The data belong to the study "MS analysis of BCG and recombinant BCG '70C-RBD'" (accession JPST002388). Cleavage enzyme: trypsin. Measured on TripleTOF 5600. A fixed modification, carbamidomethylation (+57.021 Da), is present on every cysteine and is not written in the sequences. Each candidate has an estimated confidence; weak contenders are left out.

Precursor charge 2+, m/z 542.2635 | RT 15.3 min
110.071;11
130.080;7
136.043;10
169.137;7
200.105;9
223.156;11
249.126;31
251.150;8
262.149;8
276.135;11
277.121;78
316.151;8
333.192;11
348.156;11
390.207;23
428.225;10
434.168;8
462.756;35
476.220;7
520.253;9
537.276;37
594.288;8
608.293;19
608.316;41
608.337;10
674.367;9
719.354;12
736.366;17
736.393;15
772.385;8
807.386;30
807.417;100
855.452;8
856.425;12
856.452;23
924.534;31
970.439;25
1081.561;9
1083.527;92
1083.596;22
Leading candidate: LM[+31.9898]AQAFGASR, 0.90
Molecular formula: C45H74N14O15S | Monoisotopic mass: 1082.5179 Da | Error: -5.0 ppm | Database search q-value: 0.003 | Observed mass: 1082.512 Da
Annotation: 200.105 (AQ internal), 249.126 (a2), 262.149 (y2), 276.135 (AFG internal), 277.121 (b2), 316.151 (y3-NH3), 333.192 (y3), 348.156 (b3), 390.207 (y4), 434.168 (M[+31.9898]AQA internal), 476.220 (b4), 520.253 (y5-NH3), 537.276 (y5), 608.316 (y6), 719.354 (y7-NH3), 736.366 (y7), 807.417 (y8), 970.439 (y9), 1083.527 (prec)